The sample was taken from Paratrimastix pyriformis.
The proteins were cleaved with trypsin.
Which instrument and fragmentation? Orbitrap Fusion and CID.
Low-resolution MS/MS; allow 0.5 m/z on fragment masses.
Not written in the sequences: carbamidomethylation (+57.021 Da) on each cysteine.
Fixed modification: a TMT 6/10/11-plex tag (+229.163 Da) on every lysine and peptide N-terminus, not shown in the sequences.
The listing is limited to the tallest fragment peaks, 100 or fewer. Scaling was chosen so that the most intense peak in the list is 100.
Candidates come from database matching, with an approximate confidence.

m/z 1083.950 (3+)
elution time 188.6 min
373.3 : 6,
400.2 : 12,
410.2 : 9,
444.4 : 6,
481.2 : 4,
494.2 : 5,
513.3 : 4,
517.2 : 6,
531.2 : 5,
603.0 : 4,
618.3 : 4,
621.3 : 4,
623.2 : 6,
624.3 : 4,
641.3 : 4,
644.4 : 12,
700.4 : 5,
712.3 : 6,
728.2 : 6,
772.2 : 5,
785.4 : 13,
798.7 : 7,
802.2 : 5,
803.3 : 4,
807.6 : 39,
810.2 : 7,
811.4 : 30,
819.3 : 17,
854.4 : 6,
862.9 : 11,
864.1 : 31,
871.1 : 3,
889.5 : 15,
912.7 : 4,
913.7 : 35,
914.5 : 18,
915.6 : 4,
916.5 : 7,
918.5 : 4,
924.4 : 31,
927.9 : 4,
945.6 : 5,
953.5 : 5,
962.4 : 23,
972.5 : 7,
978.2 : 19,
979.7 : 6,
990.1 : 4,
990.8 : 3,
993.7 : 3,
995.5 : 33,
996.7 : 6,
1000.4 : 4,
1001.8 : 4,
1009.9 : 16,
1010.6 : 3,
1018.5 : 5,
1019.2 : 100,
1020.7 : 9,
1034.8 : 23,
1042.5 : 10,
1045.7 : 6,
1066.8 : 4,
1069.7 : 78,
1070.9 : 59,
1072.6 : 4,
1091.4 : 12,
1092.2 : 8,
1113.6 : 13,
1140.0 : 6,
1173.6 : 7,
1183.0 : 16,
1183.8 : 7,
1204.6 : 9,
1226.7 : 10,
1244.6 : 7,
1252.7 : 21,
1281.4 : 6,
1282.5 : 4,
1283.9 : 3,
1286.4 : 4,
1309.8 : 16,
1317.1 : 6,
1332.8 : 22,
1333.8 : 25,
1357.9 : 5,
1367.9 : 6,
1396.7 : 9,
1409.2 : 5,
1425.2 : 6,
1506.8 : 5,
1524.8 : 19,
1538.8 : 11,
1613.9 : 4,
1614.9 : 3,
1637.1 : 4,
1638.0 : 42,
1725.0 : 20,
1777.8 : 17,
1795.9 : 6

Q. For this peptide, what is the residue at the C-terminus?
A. It is arginine (R).

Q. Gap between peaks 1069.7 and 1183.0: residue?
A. Gap 113.3: leucine or isoleucine (L/I), residue mass 113.1.

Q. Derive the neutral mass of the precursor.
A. Mass (neutral) 3248.828 Da, computed as (m/z − 1.00728) × 3.

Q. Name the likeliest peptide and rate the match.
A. ELDISMTNAQPLALVELIPGLLATTQLR
Confidence: 0.99

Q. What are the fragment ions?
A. [(1069.7, "y10"), (1183.0, "y11"), (1637.1, "y15"), (819.3, "y15++"), (700.4, "b4"), (918.5, "b6"), (1204.6, "b9"), (1332.8, "b10"), (1613.9, "b13"), (807.6, "b13++"), (864.1, "b14++"), (913.7, "b15++"), (978.2, "b16++"), (1034.8, "b17++"), (1091.4, "b18++"), (1281.4, "b22++"), (1317.1, "b23++"), (1538.8, "b27++"), (785.4, "y7-NH3"), (1524.8, "b12-H2O"), (444.4, "a2"), (1070.9, "y10 13C"), (1183.8, "y11 13C"), (1614.9, "b13 13C")]

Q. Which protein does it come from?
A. Ubiquitinconjugating enzyme subfamily protein (PAPYR_6789, A0ABQ8UK41), residues 800 to 827.